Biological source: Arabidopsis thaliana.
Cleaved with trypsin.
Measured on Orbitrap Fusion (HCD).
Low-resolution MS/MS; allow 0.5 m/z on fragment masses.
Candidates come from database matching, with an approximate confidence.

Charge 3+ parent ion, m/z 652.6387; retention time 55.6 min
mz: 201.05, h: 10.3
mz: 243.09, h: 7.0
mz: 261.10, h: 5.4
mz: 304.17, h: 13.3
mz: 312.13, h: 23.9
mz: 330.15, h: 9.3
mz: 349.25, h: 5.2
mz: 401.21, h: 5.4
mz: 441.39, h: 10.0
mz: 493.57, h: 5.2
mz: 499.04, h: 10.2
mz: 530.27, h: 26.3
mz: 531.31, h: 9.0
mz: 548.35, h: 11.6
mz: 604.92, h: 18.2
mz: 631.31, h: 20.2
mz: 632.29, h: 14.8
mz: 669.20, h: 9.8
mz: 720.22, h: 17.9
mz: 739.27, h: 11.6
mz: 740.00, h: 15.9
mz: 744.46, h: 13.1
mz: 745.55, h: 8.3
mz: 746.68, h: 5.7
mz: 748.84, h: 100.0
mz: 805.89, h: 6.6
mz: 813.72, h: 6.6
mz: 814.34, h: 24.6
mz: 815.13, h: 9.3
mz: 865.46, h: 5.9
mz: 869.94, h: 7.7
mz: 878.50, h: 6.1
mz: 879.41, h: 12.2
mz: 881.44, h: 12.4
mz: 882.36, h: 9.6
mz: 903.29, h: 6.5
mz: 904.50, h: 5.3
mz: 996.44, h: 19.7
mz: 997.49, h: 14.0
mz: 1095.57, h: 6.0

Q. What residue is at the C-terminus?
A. Arginine, written R.

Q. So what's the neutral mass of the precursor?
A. The expression (m/z − 1.00728) × 3 evaluates to 1954.894 Da.

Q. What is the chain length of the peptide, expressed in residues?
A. 17 amino acid residues.

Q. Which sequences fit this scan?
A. EAEMGTELVDHLTPEER (prob. 99%)

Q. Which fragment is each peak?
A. 748.84 = y13^2; 530.27 = y4; 814.34 = y14^2; 312.13 = b3-18; 631.31 = y5; 996.44 = y8; 604.92 = y10^2; 720.22 = y12^2 or a7; 997.49 = y8 isotope; 304.17 = y2; 744.46 = y6; 881.44 = y7; 548.35 = y9^2; 201.05 = b2; 499.04 = y8^2; 441.39 = y7^2; 669.20 = y11^2; 330.15 = b3; 531.31 = y4 isotope; 745.55 = y6 isotope; 878.50 = y15^2; 1095.57 = y9

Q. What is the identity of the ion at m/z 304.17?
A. The ion at m/z 304.17 is y2, corresponding to the last 2 residues (ER), charge 1+.

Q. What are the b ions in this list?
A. b2 and b3.